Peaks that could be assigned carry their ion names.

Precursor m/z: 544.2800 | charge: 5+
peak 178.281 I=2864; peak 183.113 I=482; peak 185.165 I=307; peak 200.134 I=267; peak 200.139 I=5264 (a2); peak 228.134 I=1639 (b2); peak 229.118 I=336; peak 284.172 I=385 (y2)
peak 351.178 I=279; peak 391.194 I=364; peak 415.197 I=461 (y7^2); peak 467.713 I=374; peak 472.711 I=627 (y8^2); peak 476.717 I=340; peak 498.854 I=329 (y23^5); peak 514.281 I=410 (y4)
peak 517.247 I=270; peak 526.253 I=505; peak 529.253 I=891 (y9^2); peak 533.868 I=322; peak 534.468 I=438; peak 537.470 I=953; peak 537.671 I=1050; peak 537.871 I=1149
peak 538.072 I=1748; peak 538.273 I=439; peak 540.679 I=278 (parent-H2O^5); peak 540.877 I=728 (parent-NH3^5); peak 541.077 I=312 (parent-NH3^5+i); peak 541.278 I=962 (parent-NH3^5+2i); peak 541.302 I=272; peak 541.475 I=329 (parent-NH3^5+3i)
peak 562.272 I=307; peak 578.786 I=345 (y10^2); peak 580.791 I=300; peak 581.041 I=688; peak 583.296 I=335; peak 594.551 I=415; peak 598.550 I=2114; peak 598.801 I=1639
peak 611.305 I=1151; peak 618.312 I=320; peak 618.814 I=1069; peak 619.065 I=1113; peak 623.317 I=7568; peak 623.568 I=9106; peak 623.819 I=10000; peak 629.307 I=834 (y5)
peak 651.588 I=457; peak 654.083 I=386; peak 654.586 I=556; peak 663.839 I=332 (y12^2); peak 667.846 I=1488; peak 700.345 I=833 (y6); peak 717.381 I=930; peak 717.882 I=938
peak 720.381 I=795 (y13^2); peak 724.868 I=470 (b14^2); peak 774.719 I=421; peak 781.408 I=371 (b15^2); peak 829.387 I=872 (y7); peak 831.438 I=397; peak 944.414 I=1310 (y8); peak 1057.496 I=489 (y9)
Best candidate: NIVAYHEGGHTVIGLVLDEADMVHK
P(correct): 99%
PTMs: none; Theoretical neutral mass: 2716.3643 Da; Matched intensity: 26%; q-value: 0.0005; Source protein: ATP-dependent zinc metalloprotease FtsH (ftsH, P37476); Observed mass: 2716.364 Da; Order not fixed by the main ion series: N1-I2, V3-V12, M22-V23, H24-K25

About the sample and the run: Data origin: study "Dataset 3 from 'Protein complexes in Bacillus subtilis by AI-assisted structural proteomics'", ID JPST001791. Sample species: Bacillus subtilis subsp. subtilis str. 168. Sample conditions: strain: 168; material: cells, soluble proteome; treatment: in-cell crosslinking with DSSO; extract: crosslinked peptides enriched by cation exchange and size exclusion chromatography. The sample was digested using trypsin. Source instrument: Orbitrap Fusion Lumos.